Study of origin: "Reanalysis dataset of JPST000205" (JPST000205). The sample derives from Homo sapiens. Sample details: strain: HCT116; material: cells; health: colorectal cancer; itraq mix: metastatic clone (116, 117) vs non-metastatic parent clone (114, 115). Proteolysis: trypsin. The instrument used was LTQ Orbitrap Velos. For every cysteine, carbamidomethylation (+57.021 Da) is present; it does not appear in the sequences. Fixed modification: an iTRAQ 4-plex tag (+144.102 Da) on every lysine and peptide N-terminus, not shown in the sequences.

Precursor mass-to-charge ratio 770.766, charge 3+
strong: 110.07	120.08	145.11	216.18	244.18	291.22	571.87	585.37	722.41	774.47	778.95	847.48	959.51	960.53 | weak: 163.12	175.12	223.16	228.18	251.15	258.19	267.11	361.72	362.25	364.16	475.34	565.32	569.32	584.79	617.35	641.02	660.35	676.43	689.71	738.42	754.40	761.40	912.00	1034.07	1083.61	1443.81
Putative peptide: VFPEHIGEDVLRPAMLAK - high
Molecular formula: C100[13C]6H172N26[15N]2O27S | Backbone bonds with an ion: 11 of 17 | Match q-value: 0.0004 | Protein's organism: Homo sapiens | Observed mass: 2309.276 Da
Assigned peaks:
| m/z | ion |
|---|---|
| 960.53 | y_16^2+ |
| 145.11 | whole tag |
| 722.41 | y_12^2+ |
| 291.22 | y_1 |
| 110.07 | immonium H |
| 847.48 | y_14^2+ |
| 244.18 | b_1 |
| 778.95 | y_13^2+ |
| 571.87 | y_9^2+ |
| 774.47 | y_6 |
| 120.08 | immonium F |
| 216.18 | a_1 |
| 364.16 | int PEH |
| 617.35 | b_4 |
| 1034.07 | y_17^2+ |
| 754.40 | b_5 |
| 1443.81 | y_12 |
| 362.25 | y_2 |
| 251.15 | int HI |
| 689.71 | y_17^3+ |
| 912.00 | y_15^2+ |
| 475.34 | y_3 |
| 223.16 | int HI-CO |
| 584.79 | b_9^2+ |
| 267.11 | int EH |